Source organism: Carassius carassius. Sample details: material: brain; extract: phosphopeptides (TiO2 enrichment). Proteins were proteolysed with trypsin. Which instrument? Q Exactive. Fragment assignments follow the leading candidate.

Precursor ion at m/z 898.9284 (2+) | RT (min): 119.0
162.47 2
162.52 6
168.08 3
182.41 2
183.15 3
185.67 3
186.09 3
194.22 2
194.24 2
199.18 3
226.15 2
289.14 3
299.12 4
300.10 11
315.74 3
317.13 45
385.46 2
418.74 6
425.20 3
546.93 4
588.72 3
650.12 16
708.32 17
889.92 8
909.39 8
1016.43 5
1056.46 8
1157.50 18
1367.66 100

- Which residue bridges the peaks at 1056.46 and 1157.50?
  The observed gap, 101.04, agrees with the residue mass of threonine (T), 101.05.

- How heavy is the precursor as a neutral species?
  1795.842 Da; that is (m/z − 1.00728) times 2.

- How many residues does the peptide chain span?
  Length: 16 residues.

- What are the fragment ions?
  b2-H2O+ 168.08, b2+ 186.09, a3+ 289.14, b3-H2O+ 299.12, b3-NH3+ 300.10, b3+ 317.13, y3+ 425.20, y6+ 708.32, precursor-H2O++ 889.92, y8+ 909.39, y9+ 1056.46, y10+ 1157.50, y12+ 1367.66

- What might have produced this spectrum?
  1) QGMLPLTFSNPADYDK	99%

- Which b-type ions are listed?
  b2 and b3.

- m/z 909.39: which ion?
  The signal at m/z 909.39 corresponds to y8+, namely the last 8 residues (SNPADYDK), charge 1+.

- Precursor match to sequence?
  Calculation gives m/z 898.9298, hence an error of -1.6 ppm.

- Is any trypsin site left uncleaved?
  None present.